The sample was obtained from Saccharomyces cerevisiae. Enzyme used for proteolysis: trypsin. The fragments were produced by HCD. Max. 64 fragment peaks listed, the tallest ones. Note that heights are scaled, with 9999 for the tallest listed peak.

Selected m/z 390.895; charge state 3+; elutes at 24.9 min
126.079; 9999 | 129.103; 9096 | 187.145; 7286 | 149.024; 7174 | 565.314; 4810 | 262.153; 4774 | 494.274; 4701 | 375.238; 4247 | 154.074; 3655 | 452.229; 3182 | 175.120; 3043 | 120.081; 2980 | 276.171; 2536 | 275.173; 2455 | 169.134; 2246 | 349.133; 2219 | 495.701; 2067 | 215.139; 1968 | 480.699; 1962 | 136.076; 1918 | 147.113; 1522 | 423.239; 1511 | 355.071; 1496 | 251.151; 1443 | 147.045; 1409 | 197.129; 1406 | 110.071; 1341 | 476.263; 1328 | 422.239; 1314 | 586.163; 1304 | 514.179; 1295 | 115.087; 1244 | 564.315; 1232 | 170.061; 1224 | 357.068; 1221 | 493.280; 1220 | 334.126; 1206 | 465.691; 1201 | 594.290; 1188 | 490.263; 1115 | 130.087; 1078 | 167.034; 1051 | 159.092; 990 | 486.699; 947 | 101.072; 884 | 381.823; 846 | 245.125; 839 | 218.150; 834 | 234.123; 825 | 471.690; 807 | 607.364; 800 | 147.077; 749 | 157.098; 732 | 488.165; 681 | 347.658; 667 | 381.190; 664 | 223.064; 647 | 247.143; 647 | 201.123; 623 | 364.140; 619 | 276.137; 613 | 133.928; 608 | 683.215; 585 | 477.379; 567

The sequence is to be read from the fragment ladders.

Precursor m/z 390.895, charge 3+, neutral mass 1169.663 Da.

Beginning at water plus a proton (19.018), read the y ions from the C-terminus:
y1 147.077: +128.059 = Q
y2 275.173: +128.096 = K
y3 422.239: +147.066 = F
y4 493.280: +71.041 = A
y5 564.315: +71.035 = A
From the last y ion to the intact peptide (MH+): 606.36 = a gap that this step does not resolve

Reading the b ions from the N-terminus, with a proton (1.007) as the start:
b2 251.151: +250.144 = a gap that fits H + L/I (order open)
b4 423.239: +172.088 = a gap that fits A + T (order open)
b5 494.274: +71.035 = A
b6 607.364: +113.090 = L/I

These singly charged ions give only part of the sequence: [250.144][172.088]ALAAFKQ. Mass does not tell L from I, so L stands for either.

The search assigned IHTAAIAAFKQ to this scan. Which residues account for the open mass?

250.144: IH, 250.143 by calculation
172.088: TA, 172.085 by calculation
The peptide's calculated mass is 1169.656 Da.

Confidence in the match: very strong
Peak labels: 147.077 (y1+); 275.173 (y2+); 422.239 (y3+); 493.280 (y4+); 247.143 (y4++); 564.315 (y5+); 251.151 (b2+); 126.079 (b2++); 423.239 (b4+); 494.274 (b5+); 607.364 (b6+); 476.263 (b5-H2O+); 381.190 (int. HTAA); 101.072 (Imm-Q); 110.071 (Imm-H); 120.081 (Imm-F)